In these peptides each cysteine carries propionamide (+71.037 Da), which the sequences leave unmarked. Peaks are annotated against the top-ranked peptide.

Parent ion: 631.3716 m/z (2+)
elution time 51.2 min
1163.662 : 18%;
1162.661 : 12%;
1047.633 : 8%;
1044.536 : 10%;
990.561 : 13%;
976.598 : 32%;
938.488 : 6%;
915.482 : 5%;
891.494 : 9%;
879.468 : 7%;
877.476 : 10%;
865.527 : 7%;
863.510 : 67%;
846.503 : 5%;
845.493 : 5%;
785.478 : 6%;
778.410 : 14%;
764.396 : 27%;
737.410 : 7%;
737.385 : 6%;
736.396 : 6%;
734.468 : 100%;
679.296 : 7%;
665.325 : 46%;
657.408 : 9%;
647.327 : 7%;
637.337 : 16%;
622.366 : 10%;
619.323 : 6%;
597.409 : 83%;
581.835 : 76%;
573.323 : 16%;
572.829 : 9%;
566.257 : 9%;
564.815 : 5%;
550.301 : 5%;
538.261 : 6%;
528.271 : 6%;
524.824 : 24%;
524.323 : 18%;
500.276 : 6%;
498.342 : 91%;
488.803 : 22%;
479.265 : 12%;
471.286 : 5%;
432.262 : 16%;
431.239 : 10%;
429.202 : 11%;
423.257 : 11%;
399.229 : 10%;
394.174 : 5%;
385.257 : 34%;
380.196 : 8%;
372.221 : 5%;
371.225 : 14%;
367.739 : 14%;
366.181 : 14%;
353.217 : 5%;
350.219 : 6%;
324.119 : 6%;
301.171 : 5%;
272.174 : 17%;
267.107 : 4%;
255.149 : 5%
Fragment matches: 272.174 = y(2) +PR, 385.257 = y(3) +L, 498.342 = y(4) +L, 1162.661 = y(10), 581.835 = y(10)^2, 764.396 = b(7), 877.476 = b(8) +L, 990.561 = b(9) +L, 255.149 = y(2)-NH3, 572.829 = y(10)-H2O^2, 573.323 = y(10)-NH3^2, 622.366 = prec-H2O^2
Peptide call: VPGERQPLLPR [moderate]
Precursor neutral mass: 1260.729 Da

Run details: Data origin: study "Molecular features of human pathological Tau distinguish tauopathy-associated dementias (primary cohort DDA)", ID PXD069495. The biological material was derived from Homo sapiens. Experimental condition: material: cerebral cortex; clinical group: chronic traumatic encephalopathy; extract: sarkosyl-insoluble fraction. Digest: trypsin. Spectrometer: timsTOF Pro.